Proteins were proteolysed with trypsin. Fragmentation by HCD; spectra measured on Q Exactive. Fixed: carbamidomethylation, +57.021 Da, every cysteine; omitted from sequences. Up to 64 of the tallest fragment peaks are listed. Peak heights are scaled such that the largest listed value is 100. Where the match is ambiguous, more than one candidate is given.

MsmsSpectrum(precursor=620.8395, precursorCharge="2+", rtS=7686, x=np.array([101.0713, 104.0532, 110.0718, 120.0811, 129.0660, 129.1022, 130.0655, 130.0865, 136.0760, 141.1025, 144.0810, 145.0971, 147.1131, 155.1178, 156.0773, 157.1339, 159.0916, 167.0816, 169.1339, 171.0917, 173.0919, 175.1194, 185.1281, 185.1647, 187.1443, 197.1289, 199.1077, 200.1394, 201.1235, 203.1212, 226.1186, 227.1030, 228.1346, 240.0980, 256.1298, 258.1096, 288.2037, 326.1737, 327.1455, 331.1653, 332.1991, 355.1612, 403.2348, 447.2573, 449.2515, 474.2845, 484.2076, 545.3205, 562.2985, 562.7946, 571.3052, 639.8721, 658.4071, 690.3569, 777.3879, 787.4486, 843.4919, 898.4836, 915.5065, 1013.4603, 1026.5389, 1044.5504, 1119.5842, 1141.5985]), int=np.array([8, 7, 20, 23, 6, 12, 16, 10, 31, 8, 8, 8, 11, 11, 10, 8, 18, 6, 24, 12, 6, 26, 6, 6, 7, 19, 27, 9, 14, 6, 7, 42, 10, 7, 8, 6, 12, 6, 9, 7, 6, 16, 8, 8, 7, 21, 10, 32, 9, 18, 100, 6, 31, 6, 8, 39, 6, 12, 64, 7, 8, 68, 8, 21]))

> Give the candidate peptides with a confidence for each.
* VPEQELAWLR	0.99

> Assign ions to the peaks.
Q immonium 101.0713, internal LA-CO 157.1339, W immonium 159.0916, a(2) 169.1339, y(1) 175.1194, internal LA 185.1281, b(2) 197.1289, internal PE-CO 199.1077, internal PE 227.1030, internal EQ-H2O 240.0980, internal EQ 258.1096, y(2) 288.2037, b(3) 326.1737, internal PEQ 355.1612, y(7)-H2O++ 449.2515, y(3) 474.2845, internal PEQE 484.2076, y(4) 545.3205, y(9)-H2O++ 562.2985, y(9)-NH3++ 562.7946, y(9)++ 571.3052, y(5) 658.4071, y(6) 787.4486, y(7)-NH3 898.4836, y(7) 915.5065, y(8)-H2O 1026.5389, y(8) 1044.5504, y(9) 1141.5985

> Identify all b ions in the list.
b2 and b3.

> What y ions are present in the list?
y1, y2, y3, y4, y5, y6, y7, y8 and y9.

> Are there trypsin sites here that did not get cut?
There are none.

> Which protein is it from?
Synemin (Q90662, Gallus gallus), residues 56 to 65 (not unique: other genes encoding it, 1).